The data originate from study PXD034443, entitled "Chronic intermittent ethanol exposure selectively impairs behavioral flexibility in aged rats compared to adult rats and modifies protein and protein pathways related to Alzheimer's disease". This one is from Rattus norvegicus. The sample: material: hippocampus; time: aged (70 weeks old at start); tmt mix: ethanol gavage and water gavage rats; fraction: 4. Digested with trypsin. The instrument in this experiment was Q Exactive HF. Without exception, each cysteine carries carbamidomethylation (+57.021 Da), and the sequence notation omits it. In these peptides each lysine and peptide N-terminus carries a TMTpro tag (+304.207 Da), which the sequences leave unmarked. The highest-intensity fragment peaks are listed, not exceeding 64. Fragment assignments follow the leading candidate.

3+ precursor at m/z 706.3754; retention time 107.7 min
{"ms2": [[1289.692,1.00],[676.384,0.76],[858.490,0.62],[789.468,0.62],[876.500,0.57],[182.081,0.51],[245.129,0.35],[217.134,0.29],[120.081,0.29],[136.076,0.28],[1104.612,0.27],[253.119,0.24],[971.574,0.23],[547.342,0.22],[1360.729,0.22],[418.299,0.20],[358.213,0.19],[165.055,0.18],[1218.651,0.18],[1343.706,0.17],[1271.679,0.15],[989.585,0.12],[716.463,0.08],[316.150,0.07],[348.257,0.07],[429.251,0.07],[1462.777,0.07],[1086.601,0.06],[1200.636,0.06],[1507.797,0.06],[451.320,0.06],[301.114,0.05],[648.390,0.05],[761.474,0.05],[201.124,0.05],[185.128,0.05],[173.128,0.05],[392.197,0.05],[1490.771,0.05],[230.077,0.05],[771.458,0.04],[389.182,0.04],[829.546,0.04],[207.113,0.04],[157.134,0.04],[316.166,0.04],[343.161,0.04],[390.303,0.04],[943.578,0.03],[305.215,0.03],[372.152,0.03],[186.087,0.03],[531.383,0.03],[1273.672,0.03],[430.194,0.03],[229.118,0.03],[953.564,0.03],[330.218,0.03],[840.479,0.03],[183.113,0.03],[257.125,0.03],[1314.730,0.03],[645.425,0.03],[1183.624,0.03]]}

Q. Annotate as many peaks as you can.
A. 182.081: y1 +Y; 253.119: y2 +A; 418.299: b1 +I; 547.342: b2 +E; 676.384: b3 +E; 789.468: b4 +L; 876.500: b5 +S; 989.585: b6 +L; 1104.612: b7 +D; 1218.651: b8 +N; 1289.692: b9 +A; 1360.729: b10 +A; 1507.797: b11 +F; 771.458: b4-H2O; 858.490: b5-H2O; 971.574: b6-H2O; 1086.601: b7-H2O; 1200.636: b8-H2O; 1271.679: b9-H2O; 1343.706: b10-NH3; 1490.771: b11-NH3; 390.303: a1; 648.390: a3; 761.474: a4; 157.134: internal LA-CO; 173.128: internal LS-CO; 183.113: internal LS-H2O; 185.128: internal LA; 186.087: internal NA; 201.124: internal LS; 217.134: internal FP-CO; 229.118: internal LD; 230.077: internal DN; 245.129: internal FP; 257.125: internal NAA; 301.114: internal DNA; 316.150: internal SLD; 316.166: internal AFP; 343.161: internal LDN; 358.213: internal PFL; 372.152: internal DNAA; 392.197: internal FPF; 429.251: internal PFLA; 430.194: internal SLDN; 120.081: immonium F; 136.076: immonium Y; 305.215: cleaved tag

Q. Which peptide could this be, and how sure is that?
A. IEELSLDNAAFPFLAY, confident, 99%

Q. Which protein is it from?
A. Transferrin receptor protein 1 (Tfrc, Q99376), residues 533 to 548.

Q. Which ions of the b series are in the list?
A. b1, b2, b3, b4, b5, b6, b7, b8, b9, b10 and b11.